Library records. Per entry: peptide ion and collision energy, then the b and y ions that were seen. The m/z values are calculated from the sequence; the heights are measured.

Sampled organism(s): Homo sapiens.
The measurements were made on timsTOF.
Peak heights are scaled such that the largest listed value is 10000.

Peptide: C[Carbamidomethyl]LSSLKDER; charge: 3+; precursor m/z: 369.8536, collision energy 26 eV
274.122(3469) <b(2)+>
304.162(10000) <y(2)+>
361.154(6006) <b(3)+>
374.203(2947) <y(6)++>
417.719(5859) <y(7)++>
419.188(4441) <y(3)+>
448.186(2725) <b(4)+>
547.283(6753) <y(4)+>
660.367(4739) <y(5)+>
747.400(3135) <y(6)+>
834.432(1381) <y(7)+>

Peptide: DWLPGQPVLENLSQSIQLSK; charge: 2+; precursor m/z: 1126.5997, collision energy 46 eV
302.114(5103) <b(2)+>
415.198(9478) <b(3)+>
475.287(9375) <y(4)+>
675.404(2812) <y(6)+>
697.330(4270) <b(6)+>
890.494(10000) <y(8)+>
1117.621(8125) <y(10)+>
1359.748(7188) <y(12)+>
1555.869(3020) <y(14)+>

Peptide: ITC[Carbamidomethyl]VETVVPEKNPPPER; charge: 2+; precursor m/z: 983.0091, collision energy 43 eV
595.320(3784) <y(5)+>
709.363(7207) <y(6)+>
803.397(3965) <b(7)+>
837.458(4324) <y(7)+>
1162.621(7930) <y(10)+>
1362.738(10000) <y(12)+>
1491.780(4324) <y(13)+>

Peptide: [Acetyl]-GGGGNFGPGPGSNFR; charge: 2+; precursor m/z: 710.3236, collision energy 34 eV
271.104(4062) <b(4)+>
322.187(1382) <y(2)+>
385.147(4709) <b(5)+>
436.230(1775) <y(3)+>
523.262(1860) <y(4)+>
532.215(10000) <b(6)+>
580.284(1177) <y(5)+>
589.237(3447) <b(7)+>
677.337(4863) <y(6)+>
734.358(887) <y(7)+>
743.311(1313) <b(9)+>
831.411(5527) <y(8)+>
840.363(1313) <b(10)+>
888.432(3892) <y(9)+>
897.385(2098) <b(11)+>
1035.501(529) <y(10)+>
1149.544(717) <y(11)+>
1245.528(785) <b(14)+>
1263.587(717) <y(13)+>

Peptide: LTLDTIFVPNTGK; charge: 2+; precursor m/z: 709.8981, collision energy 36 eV
215.139(573) <b(2)+>
305.182(506) <y(3)+>
328.223(412) <b(3)+>
419.225(830) <y(4)+>
443.250(2247) <b(4)+>
516.278(10000) <y(5)+>
544.298(1458) <b(5)+>
615.346(3186) <y(6)+>
657.382(992) <b(6)+>
762.414(4507) <y(7)+>
804.450(580) <b(7)+>
875.499(803) <y(8)+>
903.519(338) <b(8)+>
976.546(1997) <y(9)+>
1000.571(425) <b(9)+>
1091.573(1978) <y(10)+>
1204.657(1194) <y(11)+>
1305.705(196) <y(12)+>